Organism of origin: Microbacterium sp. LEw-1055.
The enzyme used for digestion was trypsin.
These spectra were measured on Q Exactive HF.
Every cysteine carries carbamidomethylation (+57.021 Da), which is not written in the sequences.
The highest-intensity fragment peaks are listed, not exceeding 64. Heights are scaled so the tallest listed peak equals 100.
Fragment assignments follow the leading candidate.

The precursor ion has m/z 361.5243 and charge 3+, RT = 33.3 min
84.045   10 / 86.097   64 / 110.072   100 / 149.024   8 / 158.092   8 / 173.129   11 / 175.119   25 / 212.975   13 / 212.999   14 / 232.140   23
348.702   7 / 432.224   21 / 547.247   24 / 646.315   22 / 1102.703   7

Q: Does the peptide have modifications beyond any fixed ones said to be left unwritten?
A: No, there is none to report.

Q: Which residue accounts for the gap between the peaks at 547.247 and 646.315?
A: The separation is 99.068, consistent with valine (V) at residue mass 99.068.

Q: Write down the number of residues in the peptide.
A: 10 residues long.

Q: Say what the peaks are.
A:
175.119  y1 +R
232.140  y2 +G
432.224  y4 +AE
547.247  y5 +D
646.315  y6 +V
158.092  y1-NH3
84.045  imm. E-H2O
86.097  imm. L/I
110.072  imm. H

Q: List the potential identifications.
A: VSLHVDAEGR, probability 0.99

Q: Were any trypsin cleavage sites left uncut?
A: No missed sites.

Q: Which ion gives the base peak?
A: Peak at m/z 110.072, assigned imm. H: the immonium ion of histidine.